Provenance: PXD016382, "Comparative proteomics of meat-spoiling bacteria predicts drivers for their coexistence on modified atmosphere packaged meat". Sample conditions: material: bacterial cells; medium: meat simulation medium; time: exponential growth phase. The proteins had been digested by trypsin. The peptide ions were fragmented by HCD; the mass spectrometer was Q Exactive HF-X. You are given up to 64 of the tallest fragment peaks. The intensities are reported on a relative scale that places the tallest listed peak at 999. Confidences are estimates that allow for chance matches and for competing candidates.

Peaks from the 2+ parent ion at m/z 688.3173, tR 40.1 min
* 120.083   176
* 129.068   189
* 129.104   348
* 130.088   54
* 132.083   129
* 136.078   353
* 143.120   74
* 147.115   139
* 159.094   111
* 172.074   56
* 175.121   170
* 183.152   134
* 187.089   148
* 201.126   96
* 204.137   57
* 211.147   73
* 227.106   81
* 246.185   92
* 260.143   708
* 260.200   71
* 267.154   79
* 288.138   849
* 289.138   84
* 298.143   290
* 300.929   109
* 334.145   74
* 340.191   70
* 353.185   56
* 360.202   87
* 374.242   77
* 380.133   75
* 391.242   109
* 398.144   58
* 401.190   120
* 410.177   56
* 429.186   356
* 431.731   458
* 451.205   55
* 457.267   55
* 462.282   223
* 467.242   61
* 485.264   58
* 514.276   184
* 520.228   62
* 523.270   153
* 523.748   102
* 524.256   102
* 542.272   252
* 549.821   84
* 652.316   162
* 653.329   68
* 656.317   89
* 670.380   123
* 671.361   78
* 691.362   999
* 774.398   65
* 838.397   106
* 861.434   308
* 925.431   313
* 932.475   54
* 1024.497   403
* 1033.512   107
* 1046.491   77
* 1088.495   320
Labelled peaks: {"y1": 175.121, "y3": 360.202, "y4": 523.270, "y6": 691.362, "y7": 838.397, "y8": 925.431, "y9": 1088.495, "b2": 288.138, "b3": 451.205, "y7-CH4SO": 774.398, "y8-CH4SO": 861.434, "y9-CH4SO": 1024.497, "b4-H2O": 520.228, "a2": 260.143, "p-CH4SO(2+)": 656.317, "internal-YSM(ox)-H2O": 380.133, "internal-YSM(ox)": 398.144, "imm Y": 136.078, "imm W": 159.094}
Match: TWYSM(ox)PAYANR (99%)
Modifications: oxidation on M5
Monoisotopic mass: 1374.6027 Da
Mass error: +12.6 ppm